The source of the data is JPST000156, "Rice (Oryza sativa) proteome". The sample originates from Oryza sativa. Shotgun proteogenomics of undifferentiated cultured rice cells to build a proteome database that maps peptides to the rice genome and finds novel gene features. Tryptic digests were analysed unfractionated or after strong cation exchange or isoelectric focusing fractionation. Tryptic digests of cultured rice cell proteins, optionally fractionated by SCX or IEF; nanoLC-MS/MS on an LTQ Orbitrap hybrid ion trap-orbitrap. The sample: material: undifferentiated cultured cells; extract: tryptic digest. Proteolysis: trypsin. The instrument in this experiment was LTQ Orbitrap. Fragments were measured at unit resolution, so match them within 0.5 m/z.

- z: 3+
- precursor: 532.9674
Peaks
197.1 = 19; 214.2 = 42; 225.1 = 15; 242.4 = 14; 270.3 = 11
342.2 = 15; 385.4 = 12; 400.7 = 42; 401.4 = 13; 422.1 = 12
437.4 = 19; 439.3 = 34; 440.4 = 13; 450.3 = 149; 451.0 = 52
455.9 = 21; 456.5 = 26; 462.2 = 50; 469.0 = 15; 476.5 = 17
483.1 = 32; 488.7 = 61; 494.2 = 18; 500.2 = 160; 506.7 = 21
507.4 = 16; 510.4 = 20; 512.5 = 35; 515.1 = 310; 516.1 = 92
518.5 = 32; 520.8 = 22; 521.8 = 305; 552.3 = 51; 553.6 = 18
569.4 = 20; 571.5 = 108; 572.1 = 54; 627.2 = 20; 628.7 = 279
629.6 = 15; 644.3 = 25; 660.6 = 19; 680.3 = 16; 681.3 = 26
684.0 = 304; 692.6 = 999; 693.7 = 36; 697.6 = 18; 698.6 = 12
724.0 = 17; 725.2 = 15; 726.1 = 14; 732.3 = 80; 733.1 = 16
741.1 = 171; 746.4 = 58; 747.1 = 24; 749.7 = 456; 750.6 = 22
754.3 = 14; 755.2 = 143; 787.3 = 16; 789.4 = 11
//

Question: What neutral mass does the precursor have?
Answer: It is 1595.880 Da, since (m/z − 1.00728) × 3 gives that value.

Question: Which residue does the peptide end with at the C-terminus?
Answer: Residue: lysine (K).

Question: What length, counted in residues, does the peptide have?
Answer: It contains 14 residues.

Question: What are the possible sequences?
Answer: VNQNIEVRPGIVMK, secure, 99%

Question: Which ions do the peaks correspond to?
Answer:
214.2,b2
400.7,y7++
439.3,b4-NH3
440.4,b4-NH3 isotope
450.3,y8++
500.2,y13+++
515.1,y9++
552.3,b5-NH3
569.4,b5
571.5,y10++
628.7,y11++
644.3,y6
681.3,b6-NH3
692.6,y12++
749.7,y13++

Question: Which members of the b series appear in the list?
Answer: b2 and b5.

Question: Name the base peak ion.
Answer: Peak m/z 692.6 -> y12++: the last 12 residues (QNIEVRPGIVMK), charge 2+.